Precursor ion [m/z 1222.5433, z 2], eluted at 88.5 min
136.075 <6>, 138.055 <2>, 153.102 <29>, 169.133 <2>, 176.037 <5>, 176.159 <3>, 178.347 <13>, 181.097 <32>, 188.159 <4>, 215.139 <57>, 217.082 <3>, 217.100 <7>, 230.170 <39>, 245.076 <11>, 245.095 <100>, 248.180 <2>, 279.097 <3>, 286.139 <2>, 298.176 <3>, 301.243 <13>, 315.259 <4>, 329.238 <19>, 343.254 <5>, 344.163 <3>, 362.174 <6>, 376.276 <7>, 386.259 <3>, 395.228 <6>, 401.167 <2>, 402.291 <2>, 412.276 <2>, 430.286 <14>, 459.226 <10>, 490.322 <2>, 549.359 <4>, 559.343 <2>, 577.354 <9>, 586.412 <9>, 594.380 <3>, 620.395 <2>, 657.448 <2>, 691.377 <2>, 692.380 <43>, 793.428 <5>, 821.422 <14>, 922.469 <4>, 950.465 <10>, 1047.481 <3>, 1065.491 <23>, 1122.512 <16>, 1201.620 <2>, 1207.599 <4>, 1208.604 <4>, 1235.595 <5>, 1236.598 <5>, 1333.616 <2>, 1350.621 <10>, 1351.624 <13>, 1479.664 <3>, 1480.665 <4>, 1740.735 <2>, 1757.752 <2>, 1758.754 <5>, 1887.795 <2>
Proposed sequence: [+229.1629]-VTFDEEN[+0.9840]GLDEYDEVPM[+15.9949]PV (prob. 98%)
PTMs: a TMT 6/10/11-plex tag on the N-terminus, deamidation on N7 and oxidation on M17
Monoisotopic mass: 2443.0828 Da
Precursor error: -4.4 ppm
Share of listed intensity explained: 78%
Bonds covered: 15 of 18
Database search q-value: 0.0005
Protein match: Band 3 anion transport protein (Slc4a1, P04919)
Residues: 911-929
Organism: Mus musculus
Fragment annotation: y2 = 215.139, y3 = 362.174, y4 = 459.226, b1 = 329.238, b2 = 430.286, b3 = 577.354, b4 = 692.380, b5 = 821.422, b6 = 950.465, b7 = 1065.491, b8 = 1122.512, b9 = 1235.595, b10 = 1350.621, b11 = 1479.664, b13 = 1757.752, y3-CH4SO = 298.176, y3-H2O = 344.163, y4-CH4SO = 395.228, b2-H2O = 412.276, b3-H2O = 559.343, b7-H2O = 1047.481, b13-NH3 = 1740.735, a1 = 301.243, a2 = 402.291, a3 = 549.359, a5 = 793.428, a6 = 922.469, a9 = 1207.599, internal DE-CO = 217.082, internal PM[+15.9949]-CO = 217.100, internal DE = 245.076, internal PM[+15.9949] = 245.095, internal YD = 279.097, internal N[+0.9840]GL = 286.139, internal N[+0.9840]GLD = 401.167, immonium Y = 136.075, intact tag = 230.170, a9 M+1 = 1208.604, b9 M+1 = 1236.598, b10 M+1 = 1351.624, b11 M+1 = 1480.665

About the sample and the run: The study covers Homo sapiens and Mus musculus. The sample: material: patient-derived xenograft tumor; clinical group: ER-positive breast cancer; fraction: 04. Protease used: trypsin. Fragment spectra were generated by HCD and measured on LTQ Orbitrap.